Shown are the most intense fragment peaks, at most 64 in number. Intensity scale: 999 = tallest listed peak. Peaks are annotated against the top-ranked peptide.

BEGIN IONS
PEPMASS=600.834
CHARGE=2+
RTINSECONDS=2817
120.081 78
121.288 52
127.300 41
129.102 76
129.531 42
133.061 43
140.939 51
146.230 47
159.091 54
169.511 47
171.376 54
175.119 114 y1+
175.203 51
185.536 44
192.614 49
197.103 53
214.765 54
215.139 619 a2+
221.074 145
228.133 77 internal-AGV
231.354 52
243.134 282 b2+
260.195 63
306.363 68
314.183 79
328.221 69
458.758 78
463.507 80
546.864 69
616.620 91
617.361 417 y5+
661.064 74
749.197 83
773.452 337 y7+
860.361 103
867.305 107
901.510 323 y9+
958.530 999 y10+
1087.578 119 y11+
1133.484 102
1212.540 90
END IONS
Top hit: LEGGAGVLETVR
Reliability: 99%
Alternatives: none close
Modified residues: none
Theoretical neutral mass: 1199.6510 Da
Bond coverage: 6 of 11
Measured neutral mass: 1199.653 Da
Order taken from the database: G4-A5, G6-V7, L8-V11

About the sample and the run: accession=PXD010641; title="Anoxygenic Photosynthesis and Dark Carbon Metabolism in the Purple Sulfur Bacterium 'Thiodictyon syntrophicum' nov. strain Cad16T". In terms of species, the sample is from Candidatus Thiodictyon syntrophicum str. Cad16. Sample conditions: strain: Cad16T; genome: GCA_002813775.1; material: cells from in situ dialysis bag culture; medium: autotrophic Pfennig's medium II; setting: Lake Cadagno chemocline, in situ. The protein sample was treated with trypsin for digestion. These are HCD spectra acquired on Q Exactive.